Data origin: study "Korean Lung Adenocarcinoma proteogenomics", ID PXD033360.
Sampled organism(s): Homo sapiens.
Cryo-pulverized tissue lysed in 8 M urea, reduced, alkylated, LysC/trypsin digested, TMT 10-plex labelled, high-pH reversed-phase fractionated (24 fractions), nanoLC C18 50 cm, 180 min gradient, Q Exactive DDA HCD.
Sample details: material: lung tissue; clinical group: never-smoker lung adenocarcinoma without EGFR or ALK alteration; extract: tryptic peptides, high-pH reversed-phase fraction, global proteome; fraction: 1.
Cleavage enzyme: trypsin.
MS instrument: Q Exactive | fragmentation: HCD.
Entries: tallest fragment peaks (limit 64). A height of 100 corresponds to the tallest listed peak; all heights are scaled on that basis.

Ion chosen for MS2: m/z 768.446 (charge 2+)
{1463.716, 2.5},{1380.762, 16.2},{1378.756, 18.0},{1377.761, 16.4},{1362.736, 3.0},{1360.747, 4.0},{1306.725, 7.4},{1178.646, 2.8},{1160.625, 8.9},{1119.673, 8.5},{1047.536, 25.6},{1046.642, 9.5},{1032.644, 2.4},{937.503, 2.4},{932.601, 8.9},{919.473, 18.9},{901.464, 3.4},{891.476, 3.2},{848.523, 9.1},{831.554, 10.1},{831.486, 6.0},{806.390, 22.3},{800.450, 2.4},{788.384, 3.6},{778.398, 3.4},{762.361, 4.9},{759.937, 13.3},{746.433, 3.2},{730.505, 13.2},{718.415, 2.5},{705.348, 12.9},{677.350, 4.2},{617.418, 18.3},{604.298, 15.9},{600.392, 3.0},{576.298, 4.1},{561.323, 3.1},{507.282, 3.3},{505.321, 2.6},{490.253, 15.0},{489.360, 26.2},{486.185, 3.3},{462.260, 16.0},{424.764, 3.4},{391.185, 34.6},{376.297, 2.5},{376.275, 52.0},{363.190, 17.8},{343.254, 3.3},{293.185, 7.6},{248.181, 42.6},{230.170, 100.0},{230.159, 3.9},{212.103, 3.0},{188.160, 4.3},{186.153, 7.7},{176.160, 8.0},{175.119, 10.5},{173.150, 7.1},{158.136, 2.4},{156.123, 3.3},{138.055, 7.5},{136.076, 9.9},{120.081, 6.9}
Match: not identified